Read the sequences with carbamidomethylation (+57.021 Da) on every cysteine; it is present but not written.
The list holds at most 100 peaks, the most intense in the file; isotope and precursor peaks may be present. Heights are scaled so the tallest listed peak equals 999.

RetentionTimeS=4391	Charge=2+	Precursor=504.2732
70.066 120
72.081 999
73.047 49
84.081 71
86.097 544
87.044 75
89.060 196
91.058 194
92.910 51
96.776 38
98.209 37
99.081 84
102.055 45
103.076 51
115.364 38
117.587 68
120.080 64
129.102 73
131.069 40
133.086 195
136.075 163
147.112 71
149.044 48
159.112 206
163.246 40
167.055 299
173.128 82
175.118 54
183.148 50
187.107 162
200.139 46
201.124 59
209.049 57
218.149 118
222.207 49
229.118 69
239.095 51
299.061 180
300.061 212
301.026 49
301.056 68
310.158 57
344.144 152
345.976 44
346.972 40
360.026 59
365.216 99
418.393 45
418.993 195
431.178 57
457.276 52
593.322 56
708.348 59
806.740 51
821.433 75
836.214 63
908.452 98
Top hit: VSLDDLFAK, probability 0.99
Modifications: none; Molecular formula: C46H74N10O15; Theoretical neutral mass: 1006.5335 Da; Bond coverage: 6 of 8; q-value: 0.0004; From protein: Translation initiation factor IF-2 (infB, A0A0K2GJQ7); Residues: 620-628; Neutral mass: 1006.532 Da
Identified fragments: 72.081 = imm(V) | 84.081 = imm(K-NH3) | 86.097 = imm(L/I) | 120.080 = imm(F) | 129.102 = y1-H2O | 147.112 = y1 | 159.112 = a2 | 187.107 = b2 | 200.139 = y2-H2O | 201.124 = y2-NH3 | 218.149 = y2 | 344.144 = int LDD | 365.216 = y3 | 593.322 = y5 | 708.348 = y6 | 821.433 = y7

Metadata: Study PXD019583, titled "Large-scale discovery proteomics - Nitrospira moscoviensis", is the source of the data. The specimen is from Nitrospira moscoviensis. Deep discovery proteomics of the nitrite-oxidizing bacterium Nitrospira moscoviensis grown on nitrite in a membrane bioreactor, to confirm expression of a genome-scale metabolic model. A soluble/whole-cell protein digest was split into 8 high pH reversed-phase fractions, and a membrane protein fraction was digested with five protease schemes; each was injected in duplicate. Sample details: run type: fraction series; strain: M-1; genome: NZ_CP011801.1; material: cells; medium: NOB mineral salts medium with nitrite; setting: membrane bioreactor, steady state; extract: soluble protein fraction, high pH reversed-phase fractionated; fraction: high pH fraction 5. Digested with trypsin. For these measurements the instrument was Q Exactive.